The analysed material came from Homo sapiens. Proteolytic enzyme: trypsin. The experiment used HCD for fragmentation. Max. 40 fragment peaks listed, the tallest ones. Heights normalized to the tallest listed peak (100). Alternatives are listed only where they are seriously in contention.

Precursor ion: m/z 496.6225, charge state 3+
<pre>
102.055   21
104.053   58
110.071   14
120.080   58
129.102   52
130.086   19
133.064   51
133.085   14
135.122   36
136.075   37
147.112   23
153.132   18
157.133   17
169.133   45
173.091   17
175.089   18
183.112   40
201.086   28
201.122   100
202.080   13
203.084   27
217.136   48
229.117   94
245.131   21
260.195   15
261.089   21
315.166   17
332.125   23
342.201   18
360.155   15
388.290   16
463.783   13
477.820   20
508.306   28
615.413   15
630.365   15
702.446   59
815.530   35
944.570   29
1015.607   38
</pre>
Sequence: LDLMAEISNLKLK (firm)
Modified residues: none
Elemental formula: C66H118N16O20S
Explained intensity: 70%
Bonds covered: 10 of 12
Protein's organism: Homo sapiens
Order not fixed by the main ion series: L1-D2, N9-L10
Identified fragments:
<pre>
102.055   21 <immonium E>
104.053   58 <immonium M>
110.071   14 <unassigned>
120.080   58 <unassigned>
129.102   52 <y1-18>
130.086   19 <y1-17>
133.064   51 <unassigned>
133.085   14 <unassigned>
135.122   36 <unassigned>
136.075   37 <unassigned>
147.112   23 <y1>
153.132   18 <unassigned>
157.133   17 <unassigned>
169.133   45 <unassigned>
173.091   17 <int. AE-28>
175.089   18 <int. MA-28>
183.112   40 <unassigned>
201.086   28 <int. AE>
201.122   100 <a2>
202.080   13 <int. SN>
203.084   27 <int. MA>
217.136   48 <int. LM-28>
229.117   94 <b2>
245.131   21 <int. LM>
260.195   15 <y2>
261.089   21 <unassigned>
315.166   17 <int. ISN>
332.125   23 <int. MAE>
342.201   18 <b3>
360.155   15 <int. DLM>
388.290   16 <y3>
463.783   13 <y8-18(2+)>
477.820   20 <unassigned>
508.306   28 <y9(2+)>
615.413   15 <y5>
630.365   15 <y11(2+)>
702.446   59 <y6>
815.530   35 <y7>
944.570   29 <y8>
1015.607   38 <y9>
</pre>